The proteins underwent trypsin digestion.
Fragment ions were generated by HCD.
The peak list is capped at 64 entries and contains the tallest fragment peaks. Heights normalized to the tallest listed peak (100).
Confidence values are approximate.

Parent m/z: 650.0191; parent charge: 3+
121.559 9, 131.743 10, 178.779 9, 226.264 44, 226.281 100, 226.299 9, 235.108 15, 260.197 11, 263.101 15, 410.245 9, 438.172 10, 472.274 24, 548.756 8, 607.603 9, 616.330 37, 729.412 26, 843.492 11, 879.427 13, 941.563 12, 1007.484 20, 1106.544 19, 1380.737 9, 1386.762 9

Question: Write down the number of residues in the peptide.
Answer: Length: 17 residues.

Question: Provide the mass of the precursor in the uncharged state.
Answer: A neutral mass of 1947.035 Da follows from (m/z − 1.00728) × 3.

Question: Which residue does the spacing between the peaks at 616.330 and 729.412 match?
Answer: gap=113.082; residue=leucine or isoleucine (L/I); residue mass=113.084

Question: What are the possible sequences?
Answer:
1. DFLKDPYQVIIGSPDLK 0.99

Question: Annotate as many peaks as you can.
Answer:
616.330 y6
729.412 y7
472.274 y4
1007.484 b8
1106.544 b9
263.101 b2
235.108 a2
879.427 b7
941.563 y9
260.197 y2
843.492 y15(2+)

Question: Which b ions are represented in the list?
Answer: b2, b7, b8 and b9.

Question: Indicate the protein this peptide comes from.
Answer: RNA helicase (CHLRE_01g028200v5, A0A2K3E6J3, Chlamydomonas reinhardtii), residues 252 to 268.

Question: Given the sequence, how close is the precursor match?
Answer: The calculated value is m/z 650.0191, and the resulting error is +0.1 ppm.